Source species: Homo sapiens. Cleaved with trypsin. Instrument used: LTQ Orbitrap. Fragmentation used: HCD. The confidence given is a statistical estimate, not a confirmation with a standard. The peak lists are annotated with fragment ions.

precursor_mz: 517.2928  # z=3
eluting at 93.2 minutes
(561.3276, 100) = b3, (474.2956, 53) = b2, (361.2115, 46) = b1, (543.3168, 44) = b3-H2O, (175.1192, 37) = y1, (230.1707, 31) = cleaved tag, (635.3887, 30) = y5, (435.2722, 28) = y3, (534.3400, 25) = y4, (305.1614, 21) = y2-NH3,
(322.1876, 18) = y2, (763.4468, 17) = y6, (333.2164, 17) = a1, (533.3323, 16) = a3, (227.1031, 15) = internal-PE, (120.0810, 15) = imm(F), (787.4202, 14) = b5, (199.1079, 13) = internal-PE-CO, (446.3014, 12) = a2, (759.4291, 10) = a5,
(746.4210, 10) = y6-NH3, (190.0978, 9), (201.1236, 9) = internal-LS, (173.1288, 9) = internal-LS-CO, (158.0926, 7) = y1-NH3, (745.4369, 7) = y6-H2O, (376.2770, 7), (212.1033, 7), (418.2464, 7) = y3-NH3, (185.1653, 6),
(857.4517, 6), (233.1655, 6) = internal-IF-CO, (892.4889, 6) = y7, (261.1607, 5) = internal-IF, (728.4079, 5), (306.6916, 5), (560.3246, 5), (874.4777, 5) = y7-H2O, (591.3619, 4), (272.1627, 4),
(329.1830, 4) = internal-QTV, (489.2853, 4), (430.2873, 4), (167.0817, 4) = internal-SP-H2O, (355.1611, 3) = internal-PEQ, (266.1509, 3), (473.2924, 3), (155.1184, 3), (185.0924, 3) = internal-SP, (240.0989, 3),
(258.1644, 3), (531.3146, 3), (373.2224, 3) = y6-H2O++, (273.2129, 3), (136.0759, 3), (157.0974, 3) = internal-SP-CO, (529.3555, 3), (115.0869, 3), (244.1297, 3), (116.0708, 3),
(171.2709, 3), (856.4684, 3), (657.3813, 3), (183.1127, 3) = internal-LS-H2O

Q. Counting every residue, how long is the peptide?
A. 11 residues long.

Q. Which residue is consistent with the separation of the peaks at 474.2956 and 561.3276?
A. Between the peaks lies a gap of 87.0320, matching serine (S), for which the residue mass is 87.0320.

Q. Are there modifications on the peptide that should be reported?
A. The answer is yes: a TMT 6/10/11-plex tag on the N-terminus.

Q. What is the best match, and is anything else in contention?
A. (+229.16)-MLSPEQTVIFR - near certain, 99%

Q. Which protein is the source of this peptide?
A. von Willebrand factor A domain-containing protein 5A (VWA5A, O00534), residues 483 to 493.